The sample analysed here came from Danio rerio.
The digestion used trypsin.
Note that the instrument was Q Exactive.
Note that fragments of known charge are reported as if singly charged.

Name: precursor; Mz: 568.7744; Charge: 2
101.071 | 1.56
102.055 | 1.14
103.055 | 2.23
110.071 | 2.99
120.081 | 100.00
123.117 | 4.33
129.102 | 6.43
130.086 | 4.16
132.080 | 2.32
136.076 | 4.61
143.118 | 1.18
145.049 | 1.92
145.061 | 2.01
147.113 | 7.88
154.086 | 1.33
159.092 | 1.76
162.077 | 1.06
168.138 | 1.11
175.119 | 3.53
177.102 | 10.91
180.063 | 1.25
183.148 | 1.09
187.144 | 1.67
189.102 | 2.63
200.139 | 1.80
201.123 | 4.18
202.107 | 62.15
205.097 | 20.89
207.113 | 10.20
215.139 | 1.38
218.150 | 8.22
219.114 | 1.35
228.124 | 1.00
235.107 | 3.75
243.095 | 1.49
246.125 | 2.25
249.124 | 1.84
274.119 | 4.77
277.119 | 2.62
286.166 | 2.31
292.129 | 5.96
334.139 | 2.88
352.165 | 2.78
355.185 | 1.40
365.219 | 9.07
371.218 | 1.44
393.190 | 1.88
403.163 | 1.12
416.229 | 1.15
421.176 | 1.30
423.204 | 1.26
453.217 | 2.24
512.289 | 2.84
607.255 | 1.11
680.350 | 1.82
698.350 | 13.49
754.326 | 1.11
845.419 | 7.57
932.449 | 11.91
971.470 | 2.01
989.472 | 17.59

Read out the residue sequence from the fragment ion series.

The precursor at m/z 568.7744, charge 2+, has a neutral mass of 1135.534 Da.

y-ion series, C-terminus onward, starting at 19.018 (water plus a proton):
y1 147.113: +128.095 = K
y2 218.150: +71.037 = A
y3 365.219: +147.069 = F
y4 512.289: +147.070 = F
y? 698.350: +186.061 = possibly W, or A + D, or E + G (order not shown)
y? 845.419: +147.069 = F
y? 932.449: +87.030 = S
y? 989.472: +57.023 = G
Beyond the last y ion, up to the whole peptide (MH+): 147.07 = F

Stepping through the b ions from the N-terminus, beginning from a proton (1.007):
b2 205.097: +204.090 = possibly F + G (order not shown)
b3 292.129: +87.032 = S

Putting the steps together: FGSF<gap 186.061>FFAK. This is not a full sequence.

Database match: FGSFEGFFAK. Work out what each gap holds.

Gap 186.061 -> EG (186.064)
Peptide mass: 1135.534 Da (calculated).

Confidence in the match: high, 99%
Assigned peaks: immonium E at 102.06, immonium F at 120.08, y_1-H2O at 129.10, y_1-NH3 at 130.09, internal GS at 145.06, y_1 at 147.11, a_2 at 177.10, y_2-H2O at 200.14, y_2-NH3 at 201.12, b_2 at 205.10, internal SF-CO at 207.11, y_2 at 218.15, internal FA at 219.11, internal SF at 235.11, internal FE-CO at 249.12, b_3-H2O at 274.12, internal FE at 277.12, b_3 at 292.13, internal FEG at 334.14, internal GFF at 352.17, y_3 at 365.22, internal GFFA at 423.20, y_4 at 512.29, b_6-H2O at 607.26, y_6 at 698.35, b_7-H2O at 754.33, y_7 at 845.42, y_8 at 932.45, y_9-H2O at 971.47, y_9 at 989.47